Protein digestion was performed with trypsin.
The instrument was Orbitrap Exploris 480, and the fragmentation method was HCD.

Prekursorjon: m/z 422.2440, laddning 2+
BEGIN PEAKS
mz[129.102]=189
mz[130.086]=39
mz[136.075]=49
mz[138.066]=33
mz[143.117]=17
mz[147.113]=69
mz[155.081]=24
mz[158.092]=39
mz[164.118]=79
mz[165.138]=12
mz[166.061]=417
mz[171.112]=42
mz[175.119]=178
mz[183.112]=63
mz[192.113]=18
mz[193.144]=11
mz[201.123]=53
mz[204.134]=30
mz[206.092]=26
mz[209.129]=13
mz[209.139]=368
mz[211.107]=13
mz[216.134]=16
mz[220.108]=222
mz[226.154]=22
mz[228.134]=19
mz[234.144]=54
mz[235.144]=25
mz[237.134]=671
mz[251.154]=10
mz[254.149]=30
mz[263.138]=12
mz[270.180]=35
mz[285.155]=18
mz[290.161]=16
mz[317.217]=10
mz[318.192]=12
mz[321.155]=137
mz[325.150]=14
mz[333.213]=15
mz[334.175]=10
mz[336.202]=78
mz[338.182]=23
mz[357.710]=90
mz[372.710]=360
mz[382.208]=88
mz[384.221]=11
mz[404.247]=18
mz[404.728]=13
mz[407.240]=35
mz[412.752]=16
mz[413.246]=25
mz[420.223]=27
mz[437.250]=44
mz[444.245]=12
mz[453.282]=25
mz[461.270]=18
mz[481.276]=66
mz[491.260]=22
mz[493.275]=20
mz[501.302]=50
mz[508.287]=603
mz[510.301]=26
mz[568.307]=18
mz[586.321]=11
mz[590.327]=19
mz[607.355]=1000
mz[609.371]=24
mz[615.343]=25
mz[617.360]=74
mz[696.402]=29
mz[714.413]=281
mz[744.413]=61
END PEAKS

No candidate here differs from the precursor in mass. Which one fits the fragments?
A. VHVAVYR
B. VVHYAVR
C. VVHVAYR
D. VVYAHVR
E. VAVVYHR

The answer is A, VHVAVYR. Totals of matched b and y ions: 10 for A, 5 for B, 6 for C, 3 for D and 5 for E.

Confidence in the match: 99%
Fragment matches: 136.075 Y immonium, 143.117 int. VA-28, 158.092 y(1)-17, 171.112 int. VA, 175.119 y(1), 209.139 a(2), 235.144 int. VY-28, 237.134 b(2), 263.138 int. VY, 270.180 int. VAV, 318.192 b(3)-18, 321.155 y(2)-17, 334.175 int. AVY, 336.202 b(3), 338.182 y(2), 372.710 y(6)^2, 407.240 b(4), 420.223 y(3)-17, 437.250 y(3), 491.260 y(4)-17, 508.287 y(4), 590.327 y(5)-17, 607.355 y(5), 744.413 y(6)